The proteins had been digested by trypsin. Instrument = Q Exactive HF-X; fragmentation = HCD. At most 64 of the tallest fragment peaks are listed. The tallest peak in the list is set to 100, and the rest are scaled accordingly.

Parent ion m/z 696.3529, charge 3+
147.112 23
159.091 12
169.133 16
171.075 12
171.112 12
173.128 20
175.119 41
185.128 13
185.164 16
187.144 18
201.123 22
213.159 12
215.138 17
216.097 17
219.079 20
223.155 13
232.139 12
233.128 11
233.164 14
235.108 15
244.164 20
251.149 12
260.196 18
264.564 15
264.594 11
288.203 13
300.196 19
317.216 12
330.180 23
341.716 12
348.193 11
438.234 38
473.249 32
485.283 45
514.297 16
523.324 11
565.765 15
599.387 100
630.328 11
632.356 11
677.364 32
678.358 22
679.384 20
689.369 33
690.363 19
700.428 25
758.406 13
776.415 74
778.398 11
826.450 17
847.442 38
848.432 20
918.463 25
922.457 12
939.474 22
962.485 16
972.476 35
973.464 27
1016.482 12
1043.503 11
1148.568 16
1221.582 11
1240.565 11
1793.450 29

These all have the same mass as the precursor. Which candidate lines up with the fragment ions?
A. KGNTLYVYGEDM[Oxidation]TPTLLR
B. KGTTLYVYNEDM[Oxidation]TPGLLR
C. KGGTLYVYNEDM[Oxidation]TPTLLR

Candidate A. Matching the b and y ions to the spectrum gives 11 for A, 3 for B and 7 for C.

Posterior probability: 99%
What each peak is: y1 at 175.119, y2 at 288.203, y5++ at 300.196, b6-H2O++ at 330.180, y6-H2O++ at 341.716, y8-NH3++ at 473.249, b5 at 514.297, y5 at 599.387, b6 at 677.364, precursor-H2O+++ at 690.363, y6 at 700.428, b7-H2O at 758.406, b7 at 776.415, b8-NH3 at 922.457, y8 at 962.485, y10 at 1148.568, b11 at 1240.565